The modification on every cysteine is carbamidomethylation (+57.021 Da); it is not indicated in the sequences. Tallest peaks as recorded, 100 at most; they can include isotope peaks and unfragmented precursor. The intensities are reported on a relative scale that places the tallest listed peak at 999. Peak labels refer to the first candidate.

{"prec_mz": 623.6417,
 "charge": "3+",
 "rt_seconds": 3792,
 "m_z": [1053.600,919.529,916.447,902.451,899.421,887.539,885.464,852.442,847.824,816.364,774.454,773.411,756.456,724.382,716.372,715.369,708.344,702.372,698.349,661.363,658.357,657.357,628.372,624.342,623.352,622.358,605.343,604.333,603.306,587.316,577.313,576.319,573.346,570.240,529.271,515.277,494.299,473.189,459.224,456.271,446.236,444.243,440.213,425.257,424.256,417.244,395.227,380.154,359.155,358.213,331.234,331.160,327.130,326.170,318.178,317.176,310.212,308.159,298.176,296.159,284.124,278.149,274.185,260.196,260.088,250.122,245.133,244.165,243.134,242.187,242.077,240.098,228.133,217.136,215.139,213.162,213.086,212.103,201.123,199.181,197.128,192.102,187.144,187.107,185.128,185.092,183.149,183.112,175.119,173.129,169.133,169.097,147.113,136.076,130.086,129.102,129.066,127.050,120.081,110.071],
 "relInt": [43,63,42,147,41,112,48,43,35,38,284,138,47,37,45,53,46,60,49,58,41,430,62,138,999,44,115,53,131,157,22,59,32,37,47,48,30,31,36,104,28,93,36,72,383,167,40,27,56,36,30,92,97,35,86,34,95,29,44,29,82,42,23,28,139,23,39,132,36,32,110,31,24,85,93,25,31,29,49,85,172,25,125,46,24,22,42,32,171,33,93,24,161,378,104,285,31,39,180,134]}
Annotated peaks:
y1 +K	147.113
y2 +P	244.165
y3(2+) +E	187.107
y4 +A	444.243
y5 +A	515.277
y6 +L	628.372
y9 +DAA	885.464
b7	816.364
y1-18	129.102
y1-17	130.086
b2-18	213.086
b3-18	326.170
b5-18	570.240
Likeliest peptide: ETIEDLDPADAALAAEPK
P(correct): 90%
Mods: none | Molecular formula: C80H129N19O32 | Calculated monoisotopic mass: 1867.9051 Da | Precursor error: -1.0 ppm | Cleavages seen: 8 of 17 | Taxon: Apis mellifera

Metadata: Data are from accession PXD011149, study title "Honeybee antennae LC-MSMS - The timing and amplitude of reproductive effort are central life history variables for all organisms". The sample was prepared from Apis mellifera. Digestion was done with trypsin. The data come from Q Exactive.